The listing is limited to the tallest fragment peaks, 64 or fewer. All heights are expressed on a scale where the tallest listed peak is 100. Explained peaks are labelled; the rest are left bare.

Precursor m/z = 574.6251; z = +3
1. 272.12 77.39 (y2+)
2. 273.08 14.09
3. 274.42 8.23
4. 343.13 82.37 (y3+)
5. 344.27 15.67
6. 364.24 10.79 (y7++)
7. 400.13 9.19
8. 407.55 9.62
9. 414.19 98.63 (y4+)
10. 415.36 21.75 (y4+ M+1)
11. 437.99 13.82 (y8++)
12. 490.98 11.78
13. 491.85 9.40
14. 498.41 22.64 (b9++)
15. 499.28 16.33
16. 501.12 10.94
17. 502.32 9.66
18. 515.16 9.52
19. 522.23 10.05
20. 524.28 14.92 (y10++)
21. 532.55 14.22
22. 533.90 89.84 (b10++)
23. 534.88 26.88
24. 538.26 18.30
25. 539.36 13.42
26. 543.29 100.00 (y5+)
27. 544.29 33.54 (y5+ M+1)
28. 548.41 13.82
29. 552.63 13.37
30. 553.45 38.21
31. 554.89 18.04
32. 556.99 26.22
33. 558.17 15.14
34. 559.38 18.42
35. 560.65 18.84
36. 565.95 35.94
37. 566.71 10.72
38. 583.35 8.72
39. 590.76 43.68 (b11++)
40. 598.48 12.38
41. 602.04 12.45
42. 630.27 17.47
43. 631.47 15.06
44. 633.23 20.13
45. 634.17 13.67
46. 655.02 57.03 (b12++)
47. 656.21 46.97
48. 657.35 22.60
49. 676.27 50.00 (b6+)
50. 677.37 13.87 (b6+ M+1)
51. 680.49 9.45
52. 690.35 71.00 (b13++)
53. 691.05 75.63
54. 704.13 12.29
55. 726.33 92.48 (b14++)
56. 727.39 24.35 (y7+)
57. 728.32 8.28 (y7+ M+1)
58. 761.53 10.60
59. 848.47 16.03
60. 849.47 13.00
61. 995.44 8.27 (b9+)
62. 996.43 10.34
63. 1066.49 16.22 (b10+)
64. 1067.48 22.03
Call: MAE(me)C(cam)GITAFALEAAPR
Probability: 0.80

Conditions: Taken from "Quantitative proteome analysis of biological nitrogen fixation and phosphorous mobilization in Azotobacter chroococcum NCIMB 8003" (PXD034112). Recorded for this sample: organism: Azotobacter chroococcum; strain: NCIMB 8003; material: cells. Digestion: trypsin. Acquisition details: instrument Orbitrap Fusion, fragmentation CID. Fragment tolerance: 0.5 m/z.